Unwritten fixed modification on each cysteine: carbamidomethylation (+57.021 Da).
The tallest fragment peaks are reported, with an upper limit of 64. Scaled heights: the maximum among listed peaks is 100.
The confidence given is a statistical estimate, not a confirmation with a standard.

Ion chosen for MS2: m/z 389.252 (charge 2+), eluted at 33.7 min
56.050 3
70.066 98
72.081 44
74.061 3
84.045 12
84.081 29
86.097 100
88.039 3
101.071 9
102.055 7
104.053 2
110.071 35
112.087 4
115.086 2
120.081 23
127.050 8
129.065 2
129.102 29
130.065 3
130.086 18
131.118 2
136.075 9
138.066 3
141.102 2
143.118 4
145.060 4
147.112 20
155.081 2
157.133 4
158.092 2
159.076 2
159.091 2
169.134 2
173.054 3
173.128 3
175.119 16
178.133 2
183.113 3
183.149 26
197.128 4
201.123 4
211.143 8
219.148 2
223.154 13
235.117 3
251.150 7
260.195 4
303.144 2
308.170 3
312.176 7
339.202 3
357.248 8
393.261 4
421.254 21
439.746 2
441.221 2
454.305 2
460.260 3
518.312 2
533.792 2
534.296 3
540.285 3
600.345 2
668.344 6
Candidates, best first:
* HIGIPIK	95%
Modified residues: none | Chemical formula: C37H64N10O8 | Calculated monoisotopic mass: 776.4909 Da | Cleavages seen: 5 of 6 | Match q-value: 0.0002 | Observed mass: 776.489 Da | Stretches of unproven order: H1-I2
Marked peaks:
56.050 3 none
70.066 98 P immonium
72.081 44 none
74.061 3 none
84.045 12 none
84.081 29 K-NH3 immonium
86.097 100 L/I immonium
88.039 3 none
101.071 9 none
102.055 7 none
104.053 2 none
110.071 35 H immonium
112.087 4 none
115.086 2 none
120.081 23 none
127.050 8 none
129.065 2 none
129.102 29 y1-H2O
130.065 3 none
130.086 18 y1-NH3
131.118 2 none
136.075 9 none
138.066 3 none
141.102 2 none
143.118 4 none
145.060 4 none
147.112 20 y1
155.081 2 none
157.133 4 none
158.092 2 none
159.076 2 none
159.091 2 none
169.134 2 none
173.054 3 none
173.128 3 none
175.119 16 none
178.133 2 none
183.113 3 none
183.149 26 IP-CO internal
197.128 4 none
201.123 4 none
211.143 8 IP internal
219.148 2 none
223.154 13 a2
235.117 3 none
251.150 7 b2
260.195 4 y2
303.144 2 none
308.170 3 b3
312.176 7 none
339.202 3 none
357.248 8 y3
393.261 4 a4
421.254 21 b4
439.746 2 none
441.221 2 none
454.305 2 none
460.260 3 none
518.312 2 b5
533.792 2 none
534.296 3 none
540.285 3 none
600.345 2 none
668.344 6 none

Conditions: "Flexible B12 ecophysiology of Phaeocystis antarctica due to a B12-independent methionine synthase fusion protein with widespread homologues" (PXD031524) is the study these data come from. Sample species: Phaeocystis antarctica. The digest was prepared with trypsin. Which instrument? Q Exactive.